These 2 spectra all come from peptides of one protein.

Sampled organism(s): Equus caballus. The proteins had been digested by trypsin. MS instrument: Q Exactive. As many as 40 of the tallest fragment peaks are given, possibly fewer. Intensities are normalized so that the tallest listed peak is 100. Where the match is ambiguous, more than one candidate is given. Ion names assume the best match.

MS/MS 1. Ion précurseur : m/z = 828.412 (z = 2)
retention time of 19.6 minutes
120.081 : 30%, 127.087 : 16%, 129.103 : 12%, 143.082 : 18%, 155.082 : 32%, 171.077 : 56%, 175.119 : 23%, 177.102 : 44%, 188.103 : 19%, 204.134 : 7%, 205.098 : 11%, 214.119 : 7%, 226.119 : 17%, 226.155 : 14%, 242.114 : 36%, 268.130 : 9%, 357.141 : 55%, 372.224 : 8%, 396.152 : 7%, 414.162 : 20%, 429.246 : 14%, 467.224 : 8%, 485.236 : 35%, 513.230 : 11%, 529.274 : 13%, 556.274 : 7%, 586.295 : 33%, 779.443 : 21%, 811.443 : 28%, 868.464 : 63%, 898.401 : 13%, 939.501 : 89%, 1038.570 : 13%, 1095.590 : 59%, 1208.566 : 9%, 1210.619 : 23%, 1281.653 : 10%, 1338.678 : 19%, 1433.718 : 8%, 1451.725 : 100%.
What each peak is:
y1 +R: 175.119
y5: 529.274
y6 +G: 586.295
y8 +PK: 811.443
y9 +G: 868.464
y10 +A: 939.501
y11 +V: 1038.570
y12 +G: 1095.590
y13 +D: 1210.619
y14 +A: 1281.653
y15 +G: 1338.678
y16 +P[Oxidation]: 1451.725
b2 +GF: 205.098
y16-H2O: 1433.718
a2: 177.102
int. GP-CO: 127.087
int. P[Oxidation]G-CO: 143.082
int. GP: 155.082
int. P[Oxidation]G: 171.077
int. AGP: 226.119
int. PK: 226.155
int. P[Oxidation]GA: 242.114
int. P[Oxidation]GAD: 357.141
int. P[Oxidation]GADG: 414.162
int. P[Oxidation]GADGV: 513.230
imm(F): 120.081
Rank 1: GFP[Oxidation]GADGVAGPKGPAGER (prob. 90%)

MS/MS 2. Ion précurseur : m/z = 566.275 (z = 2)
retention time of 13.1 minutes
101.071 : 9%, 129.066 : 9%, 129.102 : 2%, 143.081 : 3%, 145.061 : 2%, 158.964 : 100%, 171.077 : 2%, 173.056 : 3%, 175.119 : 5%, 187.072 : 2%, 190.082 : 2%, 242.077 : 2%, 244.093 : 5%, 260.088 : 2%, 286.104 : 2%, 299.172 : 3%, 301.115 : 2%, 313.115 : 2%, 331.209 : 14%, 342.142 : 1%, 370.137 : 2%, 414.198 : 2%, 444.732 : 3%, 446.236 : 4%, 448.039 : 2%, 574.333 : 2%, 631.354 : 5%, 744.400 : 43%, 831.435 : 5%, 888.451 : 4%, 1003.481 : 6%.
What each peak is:
y1 +R: 175.119
y3 +GV: 331.209
y4 +D: 446.236
y5 +K: 574.333
y6 +G: 631.354
y7 +P[Oxidation]: 744.400
y8 +S: 831.435
y9 +G: 888.451
y9^2+: 444.732
y10 +D: 1003.481
b2 +GA: 129.066
b3 +D: 244.093
b4 +G: 301.115
b5-H2O: 370.137
a2: 101.071
int. P[Oxidation]G-CO: 143.081
int. GS: 145.061
int. P[Oxidation]G: 171.077
int. DG: 173.056
int. AD: 187.072
int. DGS-H2O: 242.077
int. DGS: 260.088
int. P[Oxidation]GK: 299.172
int. P[Oxidation]GKD: 414.198
Rank 1: GADGSP[Oxidation]GKDGVR (prob. 90%)

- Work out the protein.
  Collagen type I alpha 1 chain (COL1A1, A0A9L0RB71).

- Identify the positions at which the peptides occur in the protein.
  GFPGADGVAGPKGPAGER (485-502), GADGSPGKDGVR (743-754).

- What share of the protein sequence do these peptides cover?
  Coverage: 30 of 1455 residues, 2%.